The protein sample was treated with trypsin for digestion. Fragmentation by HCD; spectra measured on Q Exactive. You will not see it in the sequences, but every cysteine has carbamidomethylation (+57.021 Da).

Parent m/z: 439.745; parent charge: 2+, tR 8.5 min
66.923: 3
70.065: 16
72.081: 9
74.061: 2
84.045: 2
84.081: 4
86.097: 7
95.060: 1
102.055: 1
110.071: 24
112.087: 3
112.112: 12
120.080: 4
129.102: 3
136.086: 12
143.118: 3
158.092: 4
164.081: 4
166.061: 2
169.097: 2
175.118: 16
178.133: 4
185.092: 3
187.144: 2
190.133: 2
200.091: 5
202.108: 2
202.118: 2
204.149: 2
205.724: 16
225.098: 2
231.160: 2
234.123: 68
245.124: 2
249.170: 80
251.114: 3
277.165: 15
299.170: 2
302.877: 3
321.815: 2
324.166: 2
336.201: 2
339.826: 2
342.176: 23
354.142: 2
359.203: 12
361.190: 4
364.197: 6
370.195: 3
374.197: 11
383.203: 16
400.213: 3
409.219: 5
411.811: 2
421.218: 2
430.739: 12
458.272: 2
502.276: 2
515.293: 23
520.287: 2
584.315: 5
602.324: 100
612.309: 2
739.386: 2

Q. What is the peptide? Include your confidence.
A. (+26.02)-LHSGVPSR
Conf.: probable
Runners-up: none

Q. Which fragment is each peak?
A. 175.118: y1; 359.203: y3; 458.272: y4; 515.293: y5; 602.324: y6; 739.386: y7; 370.195: y7²⁺; 277.165: b2; 364.197: b3; 421.218: b4; 520.287: b5; 158.092: y1-NH3; 245.124: y2-NH3; 342.176: y3-NH3; 584.315: y6-H2O; 361.190: y7-H2O²⁺; 202.108: b4-H2O²⁺; 502.276: b5-H2O; 112.112: a1; 249.170: a2; 336.201: a3; 430.739: parent-H2O²⁺; 185.092: int PS; 225.098: int HS; 70.065: imm(P); 72.081: imm(V); 86.097: imm(L/I); 110.071: imm(H); 112.087: imm(R-NH3)

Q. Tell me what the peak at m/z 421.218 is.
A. Ion b4 is the peak at m/z 421.218: the first 4 residues (LHSG), charge 1+.

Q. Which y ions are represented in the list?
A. y1, y3, y4, y5, y6 and y7.

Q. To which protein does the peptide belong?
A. Ig kappa chain V-V region MOPC 173 (P01643), residues 54 to 61; it is shared, with other genes numbering 13.

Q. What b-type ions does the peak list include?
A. b2, b3, b4 and b5.